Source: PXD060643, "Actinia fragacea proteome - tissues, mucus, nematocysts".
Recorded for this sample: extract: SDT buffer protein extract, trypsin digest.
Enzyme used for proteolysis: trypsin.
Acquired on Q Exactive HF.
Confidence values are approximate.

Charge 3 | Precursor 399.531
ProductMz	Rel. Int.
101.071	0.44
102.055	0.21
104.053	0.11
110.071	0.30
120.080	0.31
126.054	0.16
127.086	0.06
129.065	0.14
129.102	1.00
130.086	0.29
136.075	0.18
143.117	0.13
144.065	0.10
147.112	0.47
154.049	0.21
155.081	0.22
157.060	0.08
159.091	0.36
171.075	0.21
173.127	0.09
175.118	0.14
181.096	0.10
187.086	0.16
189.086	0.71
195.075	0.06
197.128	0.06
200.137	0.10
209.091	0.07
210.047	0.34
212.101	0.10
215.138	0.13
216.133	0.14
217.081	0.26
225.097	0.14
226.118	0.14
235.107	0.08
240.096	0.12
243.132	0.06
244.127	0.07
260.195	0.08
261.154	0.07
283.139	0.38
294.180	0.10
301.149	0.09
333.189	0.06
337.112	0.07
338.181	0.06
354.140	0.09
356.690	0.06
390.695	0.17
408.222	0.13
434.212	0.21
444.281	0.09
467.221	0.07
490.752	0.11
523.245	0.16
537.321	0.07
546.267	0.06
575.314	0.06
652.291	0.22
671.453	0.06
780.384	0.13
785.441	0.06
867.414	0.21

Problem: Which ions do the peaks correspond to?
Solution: 129.102 y1-H2O | 189.086 a2 | 147.112 y1 | 120.080 imm F | 130.086 y1-NH3 | 217.081 b2 | 652.291 y5 | 102.055 imm E | 434.212 y7²⁺ | 867.414 y7 | 390.695 y6²⁺ | 523.245 y4 | 408.222 y3 | 780.384 y6 | 490.752 y8²⁺ | 261.154 y2 | 244.127 y2-NH3 | 546.267 y9-H2O²⁺

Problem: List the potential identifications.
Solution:
1. SELSKEDFNK: firm, 99%

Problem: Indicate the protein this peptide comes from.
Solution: Calbindin-32-like isoform X1 (LOC116306424, A0A6P8J2P9, Actinia tenebrosa), residues 189 to 198.